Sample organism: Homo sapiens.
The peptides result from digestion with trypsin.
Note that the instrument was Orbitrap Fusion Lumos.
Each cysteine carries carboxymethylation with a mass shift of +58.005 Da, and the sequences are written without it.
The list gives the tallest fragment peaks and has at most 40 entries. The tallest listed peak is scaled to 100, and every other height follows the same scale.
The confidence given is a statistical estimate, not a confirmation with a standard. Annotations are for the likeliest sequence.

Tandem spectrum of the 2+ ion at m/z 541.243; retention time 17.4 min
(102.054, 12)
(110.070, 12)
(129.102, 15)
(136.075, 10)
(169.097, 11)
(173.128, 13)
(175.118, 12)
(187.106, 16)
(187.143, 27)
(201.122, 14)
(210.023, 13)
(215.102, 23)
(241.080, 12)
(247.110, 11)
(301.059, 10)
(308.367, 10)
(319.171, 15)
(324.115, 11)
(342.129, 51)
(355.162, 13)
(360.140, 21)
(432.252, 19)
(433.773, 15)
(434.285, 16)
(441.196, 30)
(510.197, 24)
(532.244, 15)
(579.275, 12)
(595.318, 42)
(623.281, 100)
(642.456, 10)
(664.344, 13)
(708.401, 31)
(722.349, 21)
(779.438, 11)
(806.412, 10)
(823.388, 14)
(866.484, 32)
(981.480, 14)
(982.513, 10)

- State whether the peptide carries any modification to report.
  Yes. Modification(s): acetylation on the N-terminus.

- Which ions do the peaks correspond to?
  [(623.281, "y5"), (342.129, "b3-H2O"), (441.196, "b4-H2O"), (510.197, "y4"), (360.140, "b3"), (722.349, "y6"), (532.244, "prec-H2O++"), (201.122, "int(TV)"), (173.128, "int(TV-CO)"), (175.118, "y1"), (102.054, "a1"), (241.080, "b2-H2O")]

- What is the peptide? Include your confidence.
  [Acetyl]-SETVICSSR, 99%

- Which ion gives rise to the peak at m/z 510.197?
  At m/z 510.197 the ion is y4, which denotes the last 4 residues (CSSR), charge 1+.

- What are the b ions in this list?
  b3.

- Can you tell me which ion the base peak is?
  The peak at m/z 623.281 comes from y5, that is, the last 5 residues (ICSSR), charge 1+.